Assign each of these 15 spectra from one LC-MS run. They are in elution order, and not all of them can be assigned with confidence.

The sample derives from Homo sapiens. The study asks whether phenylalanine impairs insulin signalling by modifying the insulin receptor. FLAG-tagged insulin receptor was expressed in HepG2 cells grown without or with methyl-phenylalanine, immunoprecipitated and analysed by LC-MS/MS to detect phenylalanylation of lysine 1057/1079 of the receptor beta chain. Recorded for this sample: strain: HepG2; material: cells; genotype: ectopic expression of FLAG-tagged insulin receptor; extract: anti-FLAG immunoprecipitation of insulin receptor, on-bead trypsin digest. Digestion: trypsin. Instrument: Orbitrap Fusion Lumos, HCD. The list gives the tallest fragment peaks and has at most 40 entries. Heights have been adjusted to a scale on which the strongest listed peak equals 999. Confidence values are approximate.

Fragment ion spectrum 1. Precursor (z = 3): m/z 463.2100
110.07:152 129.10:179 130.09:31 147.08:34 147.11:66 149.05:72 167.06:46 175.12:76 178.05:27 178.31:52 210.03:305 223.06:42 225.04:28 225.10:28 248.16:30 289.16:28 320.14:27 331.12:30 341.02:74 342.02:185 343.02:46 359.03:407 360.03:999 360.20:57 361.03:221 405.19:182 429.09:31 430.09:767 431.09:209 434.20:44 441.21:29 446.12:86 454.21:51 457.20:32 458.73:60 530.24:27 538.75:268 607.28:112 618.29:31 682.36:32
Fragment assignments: 175.12 (y1); 289.16 (y3); 360.20 (y4); 458.73 (y8(2+)); 538.75 (y9(2+)); 607.28 (y10(2+)); 405.19 (y10(3+)); 434.20 (y11(3+)); 530.24 (y9-NH3(2+)); 147.08 (a2); 457.20 (precursor-H2O(3+)); 110.07 (Imm-H)
Putative peptide: SSHC(+57.02)QR(+14.02)EEAGGR (tentative, 55%); SSHC(+57.02)QREE(+14.02)AGGR (speculative, 15%); SSHC(+57.02)QRE(+14.02)EAGGR (speculative, 15%)
Neutral mass: 1386.608 Da

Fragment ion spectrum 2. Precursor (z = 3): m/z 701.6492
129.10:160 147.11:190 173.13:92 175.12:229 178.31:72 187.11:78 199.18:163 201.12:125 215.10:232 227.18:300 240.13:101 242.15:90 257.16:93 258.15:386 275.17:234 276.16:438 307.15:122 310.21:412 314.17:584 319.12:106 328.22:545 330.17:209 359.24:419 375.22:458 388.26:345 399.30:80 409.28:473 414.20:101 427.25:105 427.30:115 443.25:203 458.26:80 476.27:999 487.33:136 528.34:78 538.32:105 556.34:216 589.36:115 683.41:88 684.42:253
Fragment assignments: 147.11 (y1); 307.15 (y2); 129.10 (y1-H2O); 319.12 (a2)
Putative peptide: C(+57.02)WTHSHC(+57.02)QKVC(+57.02)PTIC(+57.02)K selected as M+1 (tentative, 50%); anything else (tentative, 50%)
Neutral mass: 2101.926 Da (M+1 peak)

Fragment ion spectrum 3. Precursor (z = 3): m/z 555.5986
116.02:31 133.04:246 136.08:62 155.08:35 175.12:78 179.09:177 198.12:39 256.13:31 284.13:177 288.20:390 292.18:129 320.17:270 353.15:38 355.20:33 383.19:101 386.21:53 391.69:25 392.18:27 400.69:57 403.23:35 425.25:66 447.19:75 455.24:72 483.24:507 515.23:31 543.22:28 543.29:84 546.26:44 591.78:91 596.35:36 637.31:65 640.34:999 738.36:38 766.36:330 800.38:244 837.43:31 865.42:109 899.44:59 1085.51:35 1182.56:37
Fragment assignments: -
Putative peptide: not identified
Neutral mass: 1663.774 Da

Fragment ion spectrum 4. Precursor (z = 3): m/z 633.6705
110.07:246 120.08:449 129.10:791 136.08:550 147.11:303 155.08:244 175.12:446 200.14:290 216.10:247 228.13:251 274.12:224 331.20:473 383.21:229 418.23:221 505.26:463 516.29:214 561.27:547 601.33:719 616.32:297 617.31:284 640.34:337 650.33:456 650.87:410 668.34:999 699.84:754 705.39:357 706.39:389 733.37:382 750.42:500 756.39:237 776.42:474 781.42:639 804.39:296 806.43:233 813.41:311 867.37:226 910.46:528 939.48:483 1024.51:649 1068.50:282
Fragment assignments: 175.12 (y1); 516.29 (y9(2+)); 601.33 (y11(2+)); 650.87 (y12(2+)); 750.42 (y14(2+)); 706.39 (y13-NH3(2+)); 110.07 (Imm-H)
Putative peptide: GDVQAQVGLGQLH(+57.02)LHGGR (speculative, 20%); GDVQAQVGLGQLHLH(+57.02)GGR (speculative, 15%); anything else (fair, 65%)
Neutral mass: 1897.990 Da

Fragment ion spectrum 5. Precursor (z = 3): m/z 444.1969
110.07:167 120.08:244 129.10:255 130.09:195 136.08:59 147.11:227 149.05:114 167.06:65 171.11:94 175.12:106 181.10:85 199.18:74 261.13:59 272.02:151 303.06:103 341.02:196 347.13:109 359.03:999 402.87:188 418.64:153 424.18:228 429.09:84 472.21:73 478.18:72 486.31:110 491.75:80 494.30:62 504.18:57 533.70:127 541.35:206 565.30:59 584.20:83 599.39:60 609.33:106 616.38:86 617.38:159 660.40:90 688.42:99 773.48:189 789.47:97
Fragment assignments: 147.11 (y1); 494.30 (y4); 609.33 (y5); 129.10 (y1-H2O); 130.09 (y1-NH3); 120.08 (Imm-F)
Putative peptide: N(+0.98)C(+57.02)M(+15.99)VAEDFTVK (tentative, 50%); NC(+57.02)M(+15.99)VAEDFTVK selected as M+1 (speculative, 10%); anything else (tentative, 40%)
Neutral mass: 1329.569 Da

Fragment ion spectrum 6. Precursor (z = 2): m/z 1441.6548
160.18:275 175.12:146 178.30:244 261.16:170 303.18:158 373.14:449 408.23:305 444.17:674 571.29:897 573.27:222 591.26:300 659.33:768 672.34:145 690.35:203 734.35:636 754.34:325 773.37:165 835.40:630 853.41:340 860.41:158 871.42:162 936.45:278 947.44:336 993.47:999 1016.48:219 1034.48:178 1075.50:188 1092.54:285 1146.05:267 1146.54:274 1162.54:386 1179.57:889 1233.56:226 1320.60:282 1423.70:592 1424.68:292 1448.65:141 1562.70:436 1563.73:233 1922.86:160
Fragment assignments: 175.12 (y1); 303.18 (y2); 659.33 (y5); 773.37 (y6); 860.41 (y7); 947.44 (y8); 1075.50 (y9); 1162.54 (y10); 1233.56 (y11); 1320.60 (y12); 1448.65 (y13); 1562.70 (y14); 1922.86 (y18); 1146.05 (y22(2+)); 373.14 (b3); 444.17 (b4)
Putative peptide: DEQAFPALSSSSVNQSASQSSNPC(+57.02)VQR selected as M+1 (firm, 99%)
Calculated mass: 2880.2944 Da
Matched intensity: 35%
Bonds covered: 16 of 26
Neutral mass: 2881.295 Da (M+1 peak)

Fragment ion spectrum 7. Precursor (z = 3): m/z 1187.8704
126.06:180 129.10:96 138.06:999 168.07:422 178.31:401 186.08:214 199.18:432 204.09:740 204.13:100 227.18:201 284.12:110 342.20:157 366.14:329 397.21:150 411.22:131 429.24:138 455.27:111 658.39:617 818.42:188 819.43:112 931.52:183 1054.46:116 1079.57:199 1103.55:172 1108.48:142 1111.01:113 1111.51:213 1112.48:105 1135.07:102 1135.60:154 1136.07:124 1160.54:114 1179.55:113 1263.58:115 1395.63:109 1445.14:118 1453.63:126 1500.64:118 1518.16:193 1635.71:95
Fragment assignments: 204.13 (y2); 658.39 (y7); 818.42 (y8); 931.52 (y9); 1103.55 (y11); 1263.58 (y12); 1635.71 (y15); 1054.46 (y19(2+)); 1111.01 (y20(2+)); 1160.54 (y21(2+)); 1395.63 (y24(2+)); 1112.48 (y29(3+)); 227.18 (b2); 342.20 (b3); 429.24 (b4); 129.10 (y1-H2O); 411.22 (b4-H2O); 199.18 (a2); 1111.51 (y20(2+) 13C)
Putative peptide: ILDSVEDNY(+79.97)IVLNKDDNEEC(+57.02)GDIC(+57.02)PGTAKGK (fair, 80%); anything else (speculative, 20%)
Neutral mass: 3560.589 Da

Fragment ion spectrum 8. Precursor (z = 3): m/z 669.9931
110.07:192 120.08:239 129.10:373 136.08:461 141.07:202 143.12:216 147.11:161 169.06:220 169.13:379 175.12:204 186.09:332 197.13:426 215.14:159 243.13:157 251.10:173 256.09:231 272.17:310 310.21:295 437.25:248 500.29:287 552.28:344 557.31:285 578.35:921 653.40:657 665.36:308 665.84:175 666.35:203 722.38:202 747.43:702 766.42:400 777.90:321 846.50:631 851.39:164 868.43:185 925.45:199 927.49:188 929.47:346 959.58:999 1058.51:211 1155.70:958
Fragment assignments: 175.12 (y1); 437.25 (y3); 552.28 (y4); 665.36 (y5); 766.42 (y6); 929.47 (y7); 1058.51 (y8); 665.84 (y10(2+)); 722.38 (y11(2+)); 925.45 (y14(2+)); 777.90 (y12-NH3(2+)); 141.07 (b2-H2O); 256.09 (b3-H2O); 136.08 (Imm-Y); 666.35 (y10(2+) 13C)
Putative peptide: GTDYQLSK(+57.02)EYTLDVYR (fair, 65%); GTDYQLSKE(+57.02)YTLDVYR (speculative, 5%); anything else (speculative, 30%)
Neutral mass: 2006.957 Da

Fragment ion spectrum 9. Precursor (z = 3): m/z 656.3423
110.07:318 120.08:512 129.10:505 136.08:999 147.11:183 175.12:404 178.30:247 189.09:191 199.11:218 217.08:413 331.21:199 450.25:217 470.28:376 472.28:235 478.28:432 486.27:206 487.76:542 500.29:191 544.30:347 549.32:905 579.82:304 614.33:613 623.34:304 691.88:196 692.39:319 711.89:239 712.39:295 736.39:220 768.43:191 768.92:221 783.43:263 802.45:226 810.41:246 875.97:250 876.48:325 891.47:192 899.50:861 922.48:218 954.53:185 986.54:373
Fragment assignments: 147.11 (y1); 810.41 (y6); 711.89 (y11(2+)); 768.43 (y12(2+)); 875.97 (y14(2+)); 217.08 (b2); 129.10 (y1-H2O); 189.09 (a2); 120.08 (Imm-F); 712.39 (y11(2+) 13C); 876.48 (y14(2+) 13C)
Putative peptide: TDSQILKELEE(+57.02)SSFRK (speculative, 35%); anything else (fair, 65%)
Neutral mass: 1966.005 Da

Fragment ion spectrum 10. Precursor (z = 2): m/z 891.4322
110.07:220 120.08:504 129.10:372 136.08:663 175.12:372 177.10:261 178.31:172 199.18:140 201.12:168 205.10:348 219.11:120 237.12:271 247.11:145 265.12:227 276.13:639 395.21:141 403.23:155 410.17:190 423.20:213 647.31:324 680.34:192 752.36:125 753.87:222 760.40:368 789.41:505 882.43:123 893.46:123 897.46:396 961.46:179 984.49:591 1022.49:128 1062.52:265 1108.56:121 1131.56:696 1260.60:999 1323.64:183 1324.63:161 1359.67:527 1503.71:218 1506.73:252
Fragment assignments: 175.12 (y1); 647.31 (y5); 760.40 (y6); 897.46 (y7); 984.49 (y8); 1131.56 (y9); 1260.60 (y10); 1359.67 (y11); 680.34 (y11(2+)); 753.87 (y12(2+)); 205.10 (b2); 276.13 (b3); 423.20 (b4); 177.10 (a2); 395.21 (a4); 882.43 (precursor-H2O(2+)); 219.11 (int FA); 110.07 (Imm-H); 120.08 (Imm-F)
Putative peptide: GFAFVEFSHLQD(+57.02)ATR (fair, 70%); anything else (speculative, 30%)
Neutral mass: 1780.850 Da

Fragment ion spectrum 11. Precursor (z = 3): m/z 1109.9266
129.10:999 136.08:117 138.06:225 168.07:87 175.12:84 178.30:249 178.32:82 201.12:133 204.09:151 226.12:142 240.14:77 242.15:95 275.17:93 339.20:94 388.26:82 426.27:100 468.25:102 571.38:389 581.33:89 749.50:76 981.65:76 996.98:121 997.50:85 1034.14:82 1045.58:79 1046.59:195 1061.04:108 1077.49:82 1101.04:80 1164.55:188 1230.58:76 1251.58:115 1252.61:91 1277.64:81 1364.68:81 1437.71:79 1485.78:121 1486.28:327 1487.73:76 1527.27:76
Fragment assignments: 275.17 (y2); 388.26 (y3); 1046.59 (y9); 1485.78 (y25(2+)); 129.10 (y1-H2O); 339.20 (b3-H2O); 581.33 (b10-H2O(2+)); 1277.64 (b11-NH3); 201.12 (a2); 136.08 (Imm-Y); 1486.28 (y25(2+) 13C)
Putative peptide: DIKPQLELIEDEEKLKETEPVEAYVIQK selected as M+1 (tentative, 55%); anything else (tentative, 45%)
Neutral mass: 3326.758 Da (M+1 peak)

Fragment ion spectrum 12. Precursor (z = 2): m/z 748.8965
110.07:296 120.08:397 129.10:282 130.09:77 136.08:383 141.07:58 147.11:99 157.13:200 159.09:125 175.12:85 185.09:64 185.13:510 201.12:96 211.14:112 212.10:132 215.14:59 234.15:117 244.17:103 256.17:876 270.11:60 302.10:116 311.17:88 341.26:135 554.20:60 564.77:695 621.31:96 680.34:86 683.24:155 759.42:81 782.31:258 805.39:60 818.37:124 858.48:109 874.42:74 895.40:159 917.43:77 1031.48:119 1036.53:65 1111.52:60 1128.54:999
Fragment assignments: 147.11 (y1); 234.15 (y2); 818.37 (y6); 1031.48 (y8); 1128.54 (y9); 564.77 (y9(2+)); 621.31 (y10(2+)); 185.13 (b2); 256.17 (b3); 129.10 (y1-H2O); 130.09 (y1-NH3); 157.13 (a2); 201.12 (int IS); 211.14 (int LP); 212.10 (int PN); 311.17 (int PNV); 554.20 (int PNVY(+79.97)); 683.24 (int PNVY(+79.97)E); 782.31 (int PNVY(+79.97)EV); 136.08 (Imm-Y)
Putative peptide: LAALPNVY(+79.97)EVISK (firm, 99%)
Calculated mass: 1495.7687 Da
Matched intensity: 71%
Bonds covered: 7 of 12
Neutral mass: 1495.778 Da

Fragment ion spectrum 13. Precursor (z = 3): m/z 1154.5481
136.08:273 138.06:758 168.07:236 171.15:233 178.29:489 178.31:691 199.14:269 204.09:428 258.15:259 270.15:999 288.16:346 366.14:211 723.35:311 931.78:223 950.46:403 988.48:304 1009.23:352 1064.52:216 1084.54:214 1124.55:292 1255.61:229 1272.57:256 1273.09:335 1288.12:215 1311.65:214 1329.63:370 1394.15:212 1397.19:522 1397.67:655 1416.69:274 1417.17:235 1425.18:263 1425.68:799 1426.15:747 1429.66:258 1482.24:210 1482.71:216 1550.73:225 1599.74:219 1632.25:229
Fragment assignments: 1124.55 (y9); 1273.09 (y22(2+)); 1329.63 (y23(2+)); 1394.15 (y24(2+)); 1429.66 (y25(2+)); 1550.73 (y29(2+)); 1632.25 (y30(2+)); 199.14 (b2); 1397.67 (y25-CH4SO(2+)); 171.15 (a2); 136.08 (Imm-Y)
Putative peptide: VVYGGGAAEISC(+57.02)ALAVSQ(+0.98)EADKC(+57.02)PTLEQYAM(+15.99)R (speculative, 25%); VVYGGGAAEISC(+57.02)ALAVSQEADKC(+57.02)PTLEQ(+0.98)YAM(+15.99)R (speculative, 10%); anything else (fair, 65%)
Neutral mass: 3460.622 Da

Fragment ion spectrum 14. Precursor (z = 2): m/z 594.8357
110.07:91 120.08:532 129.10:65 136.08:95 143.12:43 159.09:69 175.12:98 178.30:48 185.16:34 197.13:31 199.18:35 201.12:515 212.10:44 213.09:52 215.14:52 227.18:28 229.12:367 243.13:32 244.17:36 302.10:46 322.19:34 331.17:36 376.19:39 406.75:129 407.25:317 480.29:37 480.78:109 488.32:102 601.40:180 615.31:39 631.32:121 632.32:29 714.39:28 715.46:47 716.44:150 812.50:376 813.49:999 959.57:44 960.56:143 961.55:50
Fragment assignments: 175.12 (y1); 488.32 (y4); 601.40 (y5); 716.44 (y6); 813.49 (y7); 407.25 (y7(2+)); 960.56 (y8); 480.78 (y8(2+)); 229.12 (b2); 376.19 (b3); 201.12 (a2); 197.13 (int LT-H2O); 213.09 (int PN(+0.98)); 215.14 (int LT); 120.08 (Imm-F)
Putative peptide: DLFPN(+0.98)LTVIR (firm, 99%)
Calculated mass: 1187.6550 Da
Matched intensity: 69%
Bonds covered: 6 of 9
Neutral mass: 1187.657 Da

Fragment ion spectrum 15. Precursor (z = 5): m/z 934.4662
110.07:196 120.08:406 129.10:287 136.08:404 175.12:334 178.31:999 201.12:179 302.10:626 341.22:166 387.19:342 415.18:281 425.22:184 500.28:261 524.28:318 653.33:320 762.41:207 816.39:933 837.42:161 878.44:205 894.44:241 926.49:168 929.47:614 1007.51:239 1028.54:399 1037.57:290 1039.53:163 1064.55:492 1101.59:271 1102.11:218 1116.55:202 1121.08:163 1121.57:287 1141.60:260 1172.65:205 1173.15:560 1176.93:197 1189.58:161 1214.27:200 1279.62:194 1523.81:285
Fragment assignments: 175.12 (y1); 425.22 (y3); 524.28 (y4); 653.33 (y5); 816.39 (y6); 929.47 (y7); 1028.54 (y8); 1523.81 (y13); 762.41 (y13(2+)); 302.10 (b3); 415.18 (b4); 387.19 (a4); 201.12 (int VT); 110.07 (Imm-H); 120.08 (Imm-F); 136.08 (Imm-Y)
Putative peptide: ADDIVGPVTHEIFENNVVHLM(+15.99)WQEPKEPN(+0.98)GLIVLYEVSYR selected as M+1 (good, 90%)
Calculated mass: 4666.3054 Da
Matched intensity: 48%
Bonds covered: 10 of 39
Neutral mass: 4667.295 Da (M+1 peak)